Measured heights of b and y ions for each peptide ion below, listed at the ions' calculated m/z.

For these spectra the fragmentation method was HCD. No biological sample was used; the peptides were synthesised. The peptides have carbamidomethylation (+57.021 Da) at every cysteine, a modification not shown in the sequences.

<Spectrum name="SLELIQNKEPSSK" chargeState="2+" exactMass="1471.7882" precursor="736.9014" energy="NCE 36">
<x>147.113 201.123 234.145 321.177 330.166 418.230 443.250 459.238 515.780 547.272 556.334 572.322 636.843 675.367 789.410 917.469 1030.553 1055.573 1143.637 1272.679</x>
<relInt>0.110 0.930 0.210 0.100 1.000 0.920 0.300 0.030 0.040 0.150 0.030 0.030 0.040 0.120 0.190 0.230 0.210 0.070 0.100 0.050</relInt>
<assignment>"y1" "b2" "y2" "y3" "b3" "y4" "b4" "y8(2+)" "y9(2+)" "y5" "b5" "y10(2+)" "y11(2+)" "y6" "y7" "y8" "y9" "b9" "y10" "y11"</assignment>
</Spectrum>

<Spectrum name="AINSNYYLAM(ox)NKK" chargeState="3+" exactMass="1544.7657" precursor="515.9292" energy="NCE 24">
<x>185.128 299.171 580.792 607.323 624.308 681.330 720.407 737.872 883.471 1046.534</x>
<relInt>0.130 0.010 0.040 0.030 0.120 1.000 0.040 0.040 0.040 0.020</relInt>
<assignment>"b2" "b3" "y9(2+)" "y5" "y10(2+)" "y11(2+)" "y6" "y12(2+)" "y7" "y8"</assignment>
</Spectrum>

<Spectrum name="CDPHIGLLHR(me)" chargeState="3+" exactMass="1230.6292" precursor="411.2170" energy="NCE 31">
<x>163.600 189.135 220.142 255.592 276.065 276.684 305.195 326.194 340.645 361.737 373.118 430.267 439.278 478.793 510.177 552.362 609.383 623.261 680.282 722.467 793.366 859.526</x>
<relInt>0.100 0.340 0.080 0.050 0.160 0.030 0.060 0.470 0.040 0.070 0.030 0.450 0.360 0.270 0.190 0.120 1.000 0.010 0.050 0.570 0.030 0.070</relInt>
<assignment>"y2(2+)" "y1" "y3(2+)" "b4(2+)" "b2" "y4(2+)" "y5(2+)" "y2" "b6(2+)" "y6(2+)" "b3" "y7(2+)" "y3" "y8(2+)" "b4" "y4" "y5" "b5" "b6" "y6" "b7" "y7"</assignment>
</Spectrum>

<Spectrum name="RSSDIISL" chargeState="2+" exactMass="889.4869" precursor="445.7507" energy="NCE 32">
<x>132.102 219.134 244.140 380.203 446.199 559.283 672.367 759.400</x>
<relInt>0.280 0.490 0.020 0.020 1.000 0.880 0.390 0.090</relInt>
<assignment>"y1" "y2" "b2" "b7(2+)" "b4" "b5" "b6" "b7"</assignment>
</Spectrum>